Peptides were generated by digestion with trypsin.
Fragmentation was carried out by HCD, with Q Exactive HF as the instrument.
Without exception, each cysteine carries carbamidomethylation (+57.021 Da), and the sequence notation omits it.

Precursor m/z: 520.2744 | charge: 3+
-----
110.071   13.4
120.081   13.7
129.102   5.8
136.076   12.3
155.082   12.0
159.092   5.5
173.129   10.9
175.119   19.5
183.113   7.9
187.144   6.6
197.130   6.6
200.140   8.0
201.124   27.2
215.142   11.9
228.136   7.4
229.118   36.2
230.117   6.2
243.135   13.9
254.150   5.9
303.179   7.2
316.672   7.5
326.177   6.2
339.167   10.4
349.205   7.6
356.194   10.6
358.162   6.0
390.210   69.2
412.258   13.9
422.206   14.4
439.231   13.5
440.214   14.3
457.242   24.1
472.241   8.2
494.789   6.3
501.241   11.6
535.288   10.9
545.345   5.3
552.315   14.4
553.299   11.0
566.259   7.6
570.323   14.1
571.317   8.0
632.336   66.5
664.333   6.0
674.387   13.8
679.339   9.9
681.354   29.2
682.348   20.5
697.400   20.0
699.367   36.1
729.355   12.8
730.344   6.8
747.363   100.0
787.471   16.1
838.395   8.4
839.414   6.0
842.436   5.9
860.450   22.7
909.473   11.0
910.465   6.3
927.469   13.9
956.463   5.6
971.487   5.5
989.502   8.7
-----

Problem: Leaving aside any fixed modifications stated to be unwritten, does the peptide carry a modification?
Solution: No, nothing to report.

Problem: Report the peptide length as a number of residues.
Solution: The peptide has 13 residues.

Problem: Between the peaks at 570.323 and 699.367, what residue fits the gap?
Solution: They sit 129.044 apart, and that matches glutamate (E) (residue mass 129.043).

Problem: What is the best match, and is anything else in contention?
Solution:
1. QVQTLEIDLESQR [confident]

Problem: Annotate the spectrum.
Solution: 175.12 (y1), 200.14 (a2), 201.12 (internal-ID-CO), 228.14 (b2), 229.12 (internal-ID), 243.14 (internal-LE), 303.18 (y2), 316.67 (y5++), 339.17 (b3-NH3), 356.19 (b3), 358.16 (internal-EID), 390.21 (y3), 439.23 (b4-H2O), 440.21 (b4-NH3), 457.24 (b4), 472.24 (internal-QTLE), 501.24 (y4-H2O), 552.32 (b5-H2O), 553.30 (b5-NH3), 570.32 (b5), 632.34 (y5), 681.35 (b6-H2O), 682.35 (b6-NH3), 699.37 (b6), 729.36 (y6-H2O), 730.34 (y6-NH3), 747.36 (y6), 842.44 (y7-H2O), 860.45 (y7), 909.47 (b8-H2O), 910.47 (b8-NH3), 927.47 (b8), 971.49 (y8-H2O), 989.50 (y8)
Likely also present: GPVLESLVAR (2+, m/z 520.81): 155.08 (b2), 254.15 (b3), 545.35 (y5), 674.39 (y6), 787.47 (y7)